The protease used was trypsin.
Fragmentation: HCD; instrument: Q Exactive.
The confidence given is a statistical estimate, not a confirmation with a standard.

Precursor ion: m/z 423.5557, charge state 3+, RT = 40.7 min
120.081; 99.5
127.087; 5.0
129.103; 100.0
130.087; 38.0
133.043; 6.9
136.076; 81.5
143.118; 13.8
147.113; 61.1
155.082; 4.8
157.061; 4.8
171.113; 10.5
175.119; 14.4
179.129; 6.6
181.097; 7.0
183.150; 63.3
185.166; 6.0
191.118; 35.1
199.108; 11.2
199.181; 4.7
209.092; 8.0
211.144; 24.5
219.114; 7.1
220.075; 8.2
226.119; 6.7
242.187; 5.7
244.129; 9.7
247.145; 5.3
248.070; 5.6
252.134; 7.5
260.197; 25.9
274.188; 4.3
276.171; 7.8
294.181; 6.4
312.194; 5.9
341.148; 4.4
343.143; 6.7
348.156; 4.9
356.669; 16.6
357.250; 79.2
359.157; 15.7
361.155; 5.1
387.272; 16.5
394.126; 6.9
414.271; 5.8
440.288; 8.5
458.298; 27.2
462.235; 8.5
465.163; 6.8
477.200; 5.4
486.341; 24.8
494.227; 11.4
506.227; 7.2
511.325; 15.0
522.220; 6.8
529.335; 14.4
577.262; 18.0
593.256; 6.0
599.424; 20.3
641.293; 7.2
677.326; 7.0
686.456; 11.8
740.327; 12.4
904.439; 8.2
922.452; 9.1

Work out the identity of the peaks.
  120.081 Imm-F
  129.103 y1-H2O
  130.087 y1-NH3
  136.076 Imm-Y
  147.113 y1
  171.113 int(TP-CO)
  179.129 y3++
  181.097 int(TP-H2O)
  183.150 int(PI-CO)
  191.118 a2
  199.108 int(TP)
  211.144 int(PI)
  219.114 b2
  242.187 y2-H2O
  244.129 int(KD)
  260.197 y2
  276.171 int(FK)
  294.181 int(TPI-H2O)
  312.194 int(TPI)
  357.250 y3
  359.157 int(KDD)
  394.126 int(DDY)
  440.288 y4-H2O
  458.298 y4
  462.235 b4
  465.163 int(DDYA)
  506.227 int(FKDD)
  511.325 y5-H2O
  522.220 int(KDDY)
  529.335 y5
  577.262 b5
  740.327 b6
  904.439 y8-H2O
  922.452 y8

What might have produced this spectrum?
1) AFKDDYATPIK | very high, 99%